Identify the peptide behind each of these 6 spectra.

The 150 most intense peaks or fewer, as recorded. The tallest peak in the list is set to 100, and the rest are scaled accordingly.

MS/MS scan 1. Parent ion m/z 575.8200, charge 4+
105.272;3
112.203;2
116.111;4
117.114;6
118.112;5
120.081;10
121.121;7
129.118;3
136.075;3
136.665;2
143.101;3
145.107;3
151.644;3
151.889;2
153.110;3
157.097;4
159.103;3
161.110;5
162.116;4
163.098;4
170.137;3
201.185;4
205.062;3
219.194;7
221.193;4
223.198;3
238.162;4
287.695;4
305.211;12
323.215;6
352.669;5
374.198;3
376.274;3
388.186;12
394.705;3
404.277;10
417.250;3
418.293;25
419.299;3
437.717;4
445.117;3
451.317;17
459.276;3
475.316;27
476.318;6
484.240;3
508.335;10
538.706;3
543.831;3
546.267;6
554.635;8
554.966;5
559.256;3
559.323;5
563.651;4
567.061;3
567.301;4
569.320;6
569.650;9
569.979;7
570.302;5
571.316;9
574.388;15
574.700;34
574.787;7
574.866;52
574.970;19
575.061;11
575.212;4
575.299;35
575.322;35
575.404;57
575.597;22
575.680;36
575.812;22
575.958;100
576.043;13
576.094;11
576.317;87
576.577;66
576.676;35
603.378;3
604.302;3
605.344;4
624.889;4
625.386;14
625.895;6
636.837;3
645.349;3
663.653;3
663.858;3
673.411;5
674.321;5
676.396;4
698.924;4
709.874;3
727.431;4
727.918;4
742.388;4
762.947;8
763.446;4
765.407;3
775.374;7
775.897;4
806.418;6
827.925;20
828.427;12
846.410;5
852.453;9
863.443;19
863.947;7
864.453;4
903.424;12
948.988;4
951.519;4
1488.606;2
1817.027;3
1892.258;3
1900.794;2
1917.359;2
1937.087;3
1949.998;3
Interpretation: [+304.2054]-VAVAGDK[+304.2054]FGATQEQNR via the M+1 peak
Match probability: 99%
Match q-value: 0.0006 | Neutral mass: 2299.251 Da (M+1 peak) | Residues the ladder does not order: G5-K7, E13-R16
Annotation: {"546.267": "y4", "674.321": "y5 +Q", "775.374": "y6 +T", "388.186": "y6++", "846.410": "y7 +A", "903.424": "y8 +G", "827.925": "y12++", "863.443": "y13++ +A", "404.277": "b1 +[+304.2054]-V", "475.316": "b2 +A", "625.386": "b7++", "698.924": "b8++ +F", "727.431": "b9++ +G", "762.947": "b10++ +A", "571.316": "p-NH3++++", "676.396": "int(AGDK[+304.2054])", "305.211": "cleaved tag", "116.111": "tag reporter", "117.114": "tag reporter", "118.112": "tag reporter", "121.121": "tag reporter", "476.318": "b2 isotope", "763.446": "b10++ isotope", "828.427": "y12++ isotope", "863.947": "y13++ isotope", "864.453": "y13++ 2nd isotope"}

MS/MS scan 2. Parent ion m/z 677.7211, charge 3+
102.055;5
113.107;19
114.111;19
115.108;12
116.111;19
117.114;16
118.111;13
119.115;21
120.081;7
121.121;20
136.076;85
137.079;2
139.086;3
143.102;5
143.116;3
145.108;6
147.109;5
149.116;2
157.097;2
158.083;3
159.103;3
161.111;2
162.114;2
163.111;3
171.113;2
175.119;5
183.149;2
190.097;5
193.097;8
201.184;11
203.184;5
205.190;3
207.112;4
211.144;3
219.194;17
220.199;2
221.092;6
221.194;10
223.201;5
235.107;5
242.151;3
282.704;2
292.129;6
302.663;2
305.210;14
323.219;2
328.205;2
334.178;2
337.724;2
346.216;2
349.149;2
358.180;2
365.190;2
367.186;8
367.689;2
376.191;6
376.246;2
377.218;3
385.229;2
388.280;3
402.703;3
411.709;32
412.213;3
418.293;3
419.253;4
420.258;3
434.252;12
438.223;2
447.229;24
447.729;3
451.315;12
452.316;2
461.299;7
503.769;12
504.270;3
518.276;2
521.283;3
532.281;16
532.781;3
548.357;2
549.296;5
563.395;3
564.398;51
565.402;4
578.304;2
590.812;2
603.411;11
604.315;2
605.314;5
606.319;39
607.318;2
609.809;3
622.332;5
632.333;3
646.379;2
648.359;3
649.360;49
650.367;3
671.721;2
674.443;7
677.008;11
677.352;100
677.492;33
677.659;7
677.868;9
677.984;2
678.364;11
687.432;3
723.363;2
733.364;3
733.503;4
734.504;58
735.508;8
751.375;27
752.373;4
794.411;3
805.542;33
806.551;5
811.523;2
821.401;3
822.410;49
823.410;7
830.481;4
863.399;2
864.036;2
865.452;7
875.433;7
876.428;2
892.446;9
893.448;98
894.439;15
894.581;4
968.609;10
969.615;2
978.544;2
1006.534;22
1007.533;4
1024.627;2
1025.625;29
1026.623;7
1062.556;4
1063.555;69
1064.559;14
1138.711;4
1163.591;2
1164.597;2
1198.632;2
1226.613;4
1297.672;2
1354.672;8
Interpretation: [+304.2054]-QW[+31.9898]QNIGQIYIK[+304.2054]
Match probability: 85%
Precursor mass error: +0.2 ppm | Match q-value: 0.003 | Neutral mass: 2030.141 Da | Residues the ladder does not order: Q1-N4, Q7-Y9
Annotation: {"451.315": "y1 +K[+304.2054]", "564.398": "y2 +I", "282.704": "y2++", "968.609": "y5 +QIY", "1025.625": "y6 +G", "1138.711": "y7 +I", "893.448": "b4", "1006.534": "b5 +I", "1063.555": "b6 +G", "875.433": "b4-H2O", "671.721": "p-H2O+++", "136.076": "immonium Y", "305.210": "cleaved tag", "113.107": "tag reporter", "114.111": "tag reporter", "115.108": "tag reporter", "116.111": "tag reporter", "117.114": "tag reporter", "118.111": "tag reporter", "119.115": "tag reporter", "121.121": "tag reporter", "137.079": "immonium Y isotope", "452.316": "y1 isotope", "565.402": "y2 isotope", "969.615": "y5 isotope", "1007.533": "b5 isotope", "1026.623": "y6 isotope", "1064.559": "b6 isotope"}

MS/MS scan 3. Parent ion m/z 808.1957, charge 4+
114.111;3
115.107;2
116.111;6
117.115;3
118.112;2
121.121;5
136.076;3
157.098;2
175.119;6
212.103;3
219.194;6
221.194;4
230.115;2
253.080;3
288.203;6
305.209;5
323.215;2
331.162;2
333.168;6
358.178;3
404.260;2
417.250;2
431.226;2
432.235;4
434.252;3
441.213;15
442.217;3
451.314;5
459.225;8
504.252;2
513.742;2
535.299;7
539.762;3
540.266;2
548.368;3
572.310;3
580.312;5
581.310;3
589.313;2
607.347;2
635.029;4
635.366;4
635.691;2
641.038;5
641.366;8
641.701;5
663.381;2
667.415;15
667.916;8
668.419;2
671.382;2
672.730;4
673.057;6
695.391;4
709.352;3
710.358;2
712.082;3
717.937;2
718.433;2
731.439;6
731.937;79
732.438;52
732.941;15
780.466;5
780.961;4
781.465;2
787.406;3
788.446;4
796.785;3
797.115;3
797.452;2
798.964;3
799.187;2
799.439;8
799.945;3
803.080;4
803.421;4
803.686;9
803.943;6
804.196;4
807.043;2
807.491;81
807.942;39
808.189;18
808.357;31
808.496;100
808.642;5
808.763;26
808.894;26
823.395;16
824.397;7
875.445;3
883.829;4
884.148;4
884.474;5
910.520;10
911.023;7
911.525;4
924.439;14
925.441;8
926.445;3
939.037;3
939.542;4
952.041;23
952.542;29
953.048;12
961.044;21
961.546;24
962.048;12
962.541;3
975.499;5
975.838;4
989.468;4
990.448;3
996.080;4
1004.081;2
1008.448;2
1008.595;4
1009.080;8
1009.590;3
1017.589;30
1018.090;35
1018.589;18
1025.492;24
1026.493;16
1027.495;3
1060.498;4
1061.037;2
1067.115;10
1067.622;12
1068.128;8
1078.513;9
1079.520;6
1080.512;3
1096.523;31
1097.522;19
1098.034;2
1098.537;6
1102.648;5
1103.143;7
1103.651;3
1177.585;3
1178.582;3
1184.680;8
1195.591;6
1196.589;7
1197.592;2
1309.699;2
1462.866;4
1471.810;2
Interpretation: [+304.2054]-ETPVGLK[+304.2054]EPPYTLVATTNEYEIR via the M+1 peak
Match probability: 99%
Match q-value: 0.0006 | Neutral mass: 3228.754 Da (M+1 peak) | Residues the ladder does not order: P3-G5, L6-K7, P10-Y11
Annotation: {"175.119": "y1 +R", "288.203": "y2 +I", "417.250": "y3 +E", "580.312": "y4 +Y", "709.352": "y5 +E", "823.395": "y6 +N", "924.439": "y7 +T", "1025.492": "y8 +T", "1096.523": "y9 +A", "1195.591": "y10 +V", "434.252": "b1 +[+304.2054]-E", "535.299": "b2 +T", "788.446": "b5 +PVG", "667.415": "b7++ +LK[+304.2054]", "1462.866": "b8 +E", "731.937": "b8++", "780.466": "b9++ +P", "910.520": "b11++ +PY", "961.044": "b12++ +T", "1017.589": "b13++ +L", "1067.115": "b14++ +V", "1102.648": "b15++ +A", "1008.448": "y8-NH3", "1078.513": "y9-H2O", "539.762": "y9-H2O++", "1177.585": "y10-H2O", "875.445": "y15-NH3++", "952.041": "b12-H2O++", "952.542": "b12-NH3++", "1008.595": "b13-H2O++", "1009.080": "b13-NH3++", "803.686": "p-NH3++++", "807.942": "p++++", "157.098": "int(VG)", "358.178": "int(PPY)", "459.225": "int(PPYT)", "572.310": "int(PPYTL)", "136.076": "immonium Y", "114.111": "tag reporter", "115.107": "tag reporter", "116.111": "tag reporter", "117.115": "tag reporter", "118.112": "tag reporter", "121.121": "tag reporter", "540.266": "y9-H2O++ isotope", "581.310": "y4 isotope", "667.916": "b7++ isotope", "668.419": "b7++ 2nd isotope", "710.358": "y5 isotope", "732.438": "b8++ isotope", "732.941": "b8++ 2nd isotope", "780.961": "b9++ isotope", "781.465": "b9++ 2nd isotope", "803.943": "p-NH3++++ isotope", "804.196": "p-NH3++++ 2nd isotope", "808.189": "p++++ isotope", "824.397": "y6 isotope", "911.023": "b11++ isotope", "911.525": "b11++ 2nd isotope", "925.441": "y7 isotope", "926.445": "y7 2nd isotope", "953.048": "b12-NH3++ isotope", "961.546": "b12++ isotope", "962.048": "b12++ 2nd isotope", "962.541": "b12++ 3rd isotope", "1009.590": "b13-NH3++ isotope", "1018.090": "b13++ isotope", "1018.589": "b13++ 2nd isotope", "1026.493": "y8 isotope", "1027.495": "y8 2nd isotope", "1067.622": "b14++ isotope", "1068.128": "b14++ 2nd isotope", "1079.520": "y9-H2O isotope", "1097.522": "y9 isotope", "1103.143": "b15++ isotope", "1103.651": "b15++ 2nd isotope", "1178.582": "y10-H2O isotope", "1196.589": "y10 isotope", "1197.592": "y10 2nd isotope"}

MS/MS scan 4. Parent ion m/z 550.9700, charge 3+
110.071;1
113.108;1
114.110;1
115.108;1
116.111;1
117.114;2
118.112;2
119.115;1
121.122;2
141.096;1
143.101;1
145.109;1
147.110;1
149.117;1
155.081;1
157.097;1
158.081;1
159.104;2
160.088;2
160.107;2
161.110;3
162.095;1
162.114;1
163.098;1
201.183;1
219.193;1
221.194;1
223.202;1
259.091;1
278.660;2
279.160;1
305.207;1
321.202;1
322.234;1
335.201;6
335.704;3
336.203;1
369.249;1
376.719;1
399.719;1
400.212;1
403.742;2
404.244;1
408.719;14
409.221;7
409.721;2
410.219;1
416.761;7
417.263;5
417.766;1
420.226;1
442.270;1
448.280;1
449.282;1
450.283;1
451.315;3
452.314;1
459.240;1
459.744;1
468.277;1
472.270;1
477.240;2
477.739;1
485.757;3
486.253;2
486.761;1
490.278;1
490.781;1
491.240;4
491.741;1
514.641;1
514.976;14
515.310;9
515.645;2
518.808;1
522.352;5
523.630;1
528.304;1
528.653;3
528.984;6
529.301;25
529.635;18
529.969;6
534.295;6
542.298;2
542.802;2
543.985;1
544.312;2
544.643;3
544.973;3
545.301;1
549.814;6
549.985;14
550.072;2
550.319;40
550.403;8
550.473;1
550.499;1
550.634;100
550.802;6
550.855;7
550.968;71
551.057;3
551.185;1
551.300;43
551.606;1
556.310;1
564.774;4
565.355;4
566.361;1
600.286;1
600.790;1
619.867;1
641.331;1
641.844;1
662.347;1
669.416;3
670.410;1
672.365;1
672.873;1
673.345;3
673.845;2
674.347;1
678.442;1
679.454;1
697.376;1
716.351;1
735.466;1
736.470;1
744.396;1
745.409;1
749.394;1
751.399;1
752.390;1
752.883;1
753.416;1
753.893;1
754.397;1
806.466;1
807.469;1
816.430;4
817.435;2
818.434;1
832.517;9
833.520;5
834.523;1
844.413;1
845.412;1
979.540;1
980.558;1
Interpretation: [+304.2054]-YTQM[+15.9949]HFAK[+304.2054] via the M+1 peak
Match probability: 99%
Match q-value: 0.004 | Neutral mass: 1649.888 Da (M+1 peak) | Residues the ladder does not order: T2-Q3
Annotation: {"451.315": "y1 +K[+304.2054]", "522.352": "y2 +A", "669.416": "y3 +F", "806.466": "y4 +H", "403.742": "y4++", "468.277": "b1 +[+304.2054]-Y", "697.376": "b3 +TQ", "844.413": "b4 +M[+15.9949]", "491.240": "b5++ +H", "564.774": "b6++ +F", "600.286": "b7++ +A", "529.301": "p-CH4SO+++", "550.634": "p+++", "110.071": "immonium H", "113.108": "tag reporter", "114.110": "tag reporter", "115.108": "tag reporter", "116.111": "tag reporter", "117.114": "tag reporter", "118.112": "tag reporter", "119.115": "tag reporter", "121.122": "tag reporter", "404.244": "y4++ isotope", "452.314": "y1 isotope", "491.741": "b5++ isotope", "529.635": "p-CH4SO+++ isotope", "529.969": "p-CH4SO+++ 2nd isotope", "550.968": "p+++ isotope", "551.300": "p+++ 2nd isotope", "600.790": "b7++ isotope", "807.469": "y4 isotope", "845.412": "b4 isotope"}

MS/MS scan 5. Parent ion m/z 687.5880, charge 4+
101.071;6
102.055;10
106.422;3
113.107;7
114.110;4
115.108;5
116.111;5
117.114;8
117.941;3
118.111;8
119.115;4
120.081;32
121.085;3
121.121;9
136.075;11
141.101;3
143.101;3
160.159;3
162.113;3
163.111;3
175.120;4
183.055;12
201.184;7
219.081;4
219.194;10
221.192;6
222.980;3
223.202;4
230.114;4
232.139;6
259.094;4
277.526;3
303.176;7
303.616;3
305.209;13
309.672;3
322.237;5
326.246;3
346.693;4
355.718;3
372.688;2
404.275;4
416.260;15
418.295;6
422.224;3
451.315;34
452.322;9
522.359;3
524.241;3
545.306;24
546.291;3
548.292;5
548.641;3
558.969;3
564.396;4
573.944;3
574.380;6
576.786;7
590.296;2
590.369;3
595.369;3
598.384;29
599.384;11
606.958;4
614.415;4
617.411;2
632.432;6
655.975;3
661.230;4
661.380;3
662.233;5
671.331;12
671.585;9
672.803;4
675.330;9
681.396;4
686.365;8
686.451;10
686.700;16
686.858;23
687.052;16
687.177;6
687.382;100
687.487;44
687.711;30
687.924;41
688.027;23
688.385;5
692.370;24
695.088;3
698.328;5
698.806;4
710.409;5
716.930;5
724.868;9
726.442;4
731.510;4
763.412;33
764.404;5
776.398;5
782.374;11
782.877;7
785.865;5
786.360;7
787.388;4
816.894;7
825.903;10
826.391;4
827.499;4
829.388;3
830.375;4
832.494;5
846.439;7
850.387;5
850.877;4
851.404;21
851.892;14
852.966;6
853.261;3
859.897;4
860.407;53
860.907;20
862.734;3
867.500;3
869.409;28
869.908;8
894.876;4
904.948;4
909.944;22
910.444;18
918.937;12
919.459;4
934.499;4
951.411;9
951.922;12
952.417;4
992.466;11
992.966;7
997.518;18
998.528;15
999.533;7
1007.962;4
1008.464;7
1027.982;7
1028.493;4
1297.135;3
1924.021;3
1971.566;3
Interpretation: [+304.2054]-ATLTDGAYHDVDSSVM[+15.9949]AFEIAGR via the M+1 peak
Match probability: 99%
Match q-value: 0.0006 | Neutral mass: 2746.323 Da (M+1 peak) | Residues the ladder does not order: A1-L3, T4-A7, Y8-D10
Annotation: {"175.120": "y1 +R", "232.139": "y2 +G", "303.176": "y3 +A", "416.260": "y4 +I", "545.306": "y5 +E", "692.370": "y6 +F", "346.693": "y6++", "763.412": "y7 +A", "590.369": "b3 +[+304.2054]-ATL", "934.499": "b7", "675.330": "b10++ +YHD", "724.868": "b11++ +V", "782.374": "b12++ +D", "825.903": "b13++ +S", "869.409": "b14++ +S", "918.937": "b15++ +V", "992.466": "b16++ +M[+15.9949]", "1027.982": "b17++ +A", "846.439": "y8-CH4SO", "816.894": "b13-H2O++", "860.407": "b14-H2O++", "909.944": "b15-H2O++", "671.331": "p-CH4SO++++", "102.055": "immonium E", "136.075": "immonium Y", "305.209": "cleaved tag", "113.107": "tag reporter", "114.110": "tag reporter", "115.108": "tag reporter", "116.111": "tag reporter", "117.114": "tag reporter", "118.111": "tag reporter", "119.115": "tag reporter", "121.121": "tag reporter", "671.585": "p-CH4SO++++ isotope", "782.877": "b12++ isotope", "860.907": "b14-H2O++ isotope", "869.908": "b14++ isotope", "910.444": "b15-H2O++ isotope", "992.966": "b16++ isotope"}

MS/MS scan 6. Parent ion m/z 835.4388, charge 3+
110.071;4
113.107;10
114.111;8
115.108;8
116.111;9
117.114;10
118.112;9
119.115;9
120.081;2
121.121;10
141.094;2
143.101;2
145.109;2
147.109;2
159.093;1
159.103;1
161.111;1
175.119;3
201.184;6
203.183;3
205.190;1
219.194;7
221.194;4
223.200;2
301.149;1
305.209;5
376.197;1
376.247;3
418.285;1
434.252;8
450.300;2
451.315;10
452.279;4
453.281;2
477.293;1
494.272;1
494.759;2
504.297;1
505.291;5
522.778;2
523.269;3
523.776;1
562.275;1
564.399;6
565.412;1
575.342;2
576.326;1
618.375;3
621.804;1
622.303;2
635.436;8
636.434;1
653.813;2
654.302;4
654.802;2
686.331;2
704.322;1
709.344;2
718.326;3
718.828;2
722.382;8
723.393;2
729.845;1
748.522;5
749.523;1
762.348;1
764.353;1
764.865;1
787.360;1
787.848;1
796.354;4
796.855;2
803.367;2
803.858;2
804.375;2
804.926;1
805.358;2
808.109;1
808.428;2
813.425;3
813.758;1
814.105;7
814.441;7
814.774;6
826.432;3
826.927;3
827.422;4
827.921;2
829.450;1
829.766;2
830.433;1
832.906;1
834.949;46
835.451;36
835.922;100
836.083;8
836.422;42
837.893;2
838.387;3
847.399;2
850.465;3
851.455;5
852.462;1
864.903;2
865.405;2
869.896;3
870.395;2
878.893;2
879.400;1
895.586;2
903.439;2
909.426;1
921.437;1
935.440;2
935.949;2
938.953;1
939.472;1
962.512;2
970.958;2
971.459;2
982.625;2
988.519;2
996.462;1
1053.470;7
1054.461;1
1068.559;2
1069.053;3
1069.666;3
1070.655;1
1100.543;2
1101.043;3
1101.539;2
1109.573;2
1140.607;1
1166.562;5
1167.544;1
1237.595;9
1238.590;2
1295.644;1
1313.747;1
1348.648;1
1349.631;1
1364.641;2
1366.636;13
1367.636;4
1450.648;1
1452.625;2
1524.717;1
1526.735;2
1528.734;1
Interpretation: [+304.2054]-AQ[+0.9840]AFQHGM[+15.9949]DQSSFLALK[+304.2054]
Match probability: 85%
Runners-up: [+304.2054]-AQAFQ[+0.9840]HGM[+15.9949]DQSSFLALK[+304.2054] (15%)
Same sequence; the site is what is uncertain.
Precursor mass error: -1.8 ppm | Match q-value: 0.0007 | Neutral mass: 2503.295 Da | Residues the ladder does not order: F4-Q5, M8-D9
Annotation, taking the likeliest candidate: {"451.315": "y1 +K[+304.2054]", "564.399": "y2 +L", "635.436": "y3 +A", "748.522": "y4 +L", "895.586": "y5 +F", "982.625": "y6 +S", "1069.666": "y7 +S", "827.422": "y12++", "376.247": "b1 +[+304.2054]-A", "505.291": "b2 +Q[+0.9840]", "576.326": "b3 +A", "851.455": "b5 +FQ", "988.519": "b6 +H", "494.759": "b6++", "523.269": "b7++ +G", "654.302": "b9++ +M[+15.9949]D", "718.326": "b10++ +Q", "805.358": "b12++ +SS", "878.893": "b13++ +F", "935.440": "b14++ +L", "970.958": "b15++ +A", "796.354": "b12-H2O++", "869.896": "b13-H2O++", "477.293": "a2", "814.105": "p-CH4SO+++", "829.766": "p-NH3+++", "110.071": "immonium H", "305.209": "cleaved tag", "113.107": "tag reporter", "114.111": "tag reporter", "115.108": "tag reporter", "116.111": "tag reporter", "117.114": "tag reporter", "118.112": "tag reporter", "119.115": "tag reporter", "121.121": "tag reporter", "636.434": "y3 isotope", "654.802": "b9++ isotope", "718.828": "b10++ isotope", "749.523": "y4 isotope", "796.855": "b12-H2O++ isotope", "814.441": "p-CH4SO+++ isotope", "814.774": "p-CH4SO+++ 2nd isotope", "827.921": "y12++ isotope", "852.462": "b5 isotope", "870.395": "b13-H2O++ isotope", "879.400": "b13++ isotope", "935.949": "b14++ isotope", "971.459": "b15++ isotope"}

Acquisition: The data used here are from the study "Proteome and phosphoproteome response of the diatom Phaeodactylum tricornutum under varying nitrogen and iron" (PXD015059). The sample comes from Phaeodactylum tricornutum. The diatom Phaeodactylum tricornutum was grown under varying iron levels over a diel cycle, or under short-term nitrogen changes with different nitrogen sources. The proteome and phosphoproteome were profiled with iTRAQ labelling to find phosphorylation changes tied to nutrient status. Protease for the digest: trypsin. The instrument used was LTQ Orbitrap Velos.